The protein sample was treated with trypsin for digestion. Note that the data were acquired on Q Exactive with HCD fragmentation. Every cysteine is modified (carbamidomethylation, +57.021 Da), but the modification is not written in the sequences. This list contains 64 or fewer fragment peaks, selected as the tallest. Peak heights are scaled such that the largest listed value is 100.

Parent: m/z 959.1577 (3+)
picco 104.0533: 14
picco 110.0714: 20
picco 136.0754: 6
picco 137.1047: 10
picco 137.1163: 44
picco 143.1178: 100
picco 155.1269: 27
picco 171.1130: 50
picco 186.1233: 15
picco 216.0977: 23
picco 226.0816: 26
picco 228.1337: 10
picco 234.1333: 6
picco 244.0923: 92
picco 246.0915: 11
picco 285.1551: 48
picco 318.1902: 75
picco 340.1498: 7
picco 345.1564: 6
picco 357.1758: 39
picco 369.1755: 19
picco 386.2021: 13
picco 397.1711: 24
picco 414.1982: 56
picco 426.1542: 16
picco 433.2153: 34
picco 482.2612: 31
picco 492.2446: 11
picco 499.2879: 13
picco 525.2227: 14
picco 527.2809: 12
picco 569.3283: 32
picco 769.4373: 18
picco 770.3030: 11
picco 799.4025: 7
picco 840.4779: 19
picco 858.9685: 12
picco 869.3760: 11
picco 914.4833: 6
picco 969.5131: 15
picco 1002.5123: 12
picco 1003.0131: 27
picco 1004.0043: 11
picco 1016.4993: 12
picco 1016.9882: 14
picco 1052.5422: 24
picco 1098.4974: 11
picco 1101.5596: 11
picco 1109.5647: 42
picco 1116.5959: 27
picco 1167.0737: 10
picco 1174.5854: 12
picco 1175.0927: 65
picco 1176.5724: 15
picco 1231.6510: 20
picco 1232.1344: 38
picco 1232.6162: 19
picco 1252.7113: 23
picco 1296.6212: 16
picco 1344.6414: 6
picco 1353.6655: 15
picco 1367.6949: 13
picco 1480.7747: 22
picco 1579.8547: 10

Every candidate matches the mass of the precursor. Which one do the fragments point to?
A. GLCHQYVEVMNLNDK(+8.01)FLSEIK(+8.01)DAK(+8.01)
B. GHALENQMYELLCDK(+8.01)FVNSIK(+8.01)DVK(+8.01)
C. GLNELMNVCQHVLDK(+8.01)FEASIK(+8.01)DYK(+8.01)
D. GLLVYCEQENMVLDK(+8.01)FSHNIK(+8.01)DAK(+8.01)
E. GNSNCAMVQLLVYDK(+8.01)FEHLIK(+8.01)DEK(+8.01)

Answer: C
Count the b and y ions that match: 2 for A, 1 for B, 20 for C, 3 for D and 1 for E.

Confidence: secure
Interpreted peaks:
104.0533,imm(M)
110.0714,imm(H)
136.0754,imm(Y)
137.1163,y1-H2O
143.1178,a2
155.1269,y1
171.1130,b2
216.0977,NE-CO internal
226.0816,NE-H2O internal
228.1337,LN internal
244.0923,NE internal
246.0915,MN internal
285.1551,b3
318.1902,y2
345.1564,MNV internal
357.1758,LNE internal
386.2021,a4
397.1711,b4-NH3
414.1982,b4
426.1542,CQH internal
433.2153,y3
499.2879,a5
525.2227,VCQH internal
527.2809,b5
569.3283,y4
769.4373,y6
840.4779,y7
858.9685,y14(2+)
914.4833,y15-NH3(2+)
969.5131,y8
1003.0131,y16(2+)
1052.5422,y17(2+)
1109.5647,y18(2+)
1116.5959,y9
1175.0927,y19(2+)
1231.6510,y20(2+)
1252.7113,y10
1344.6414,y22-NH3(2+)
1579.8547,y13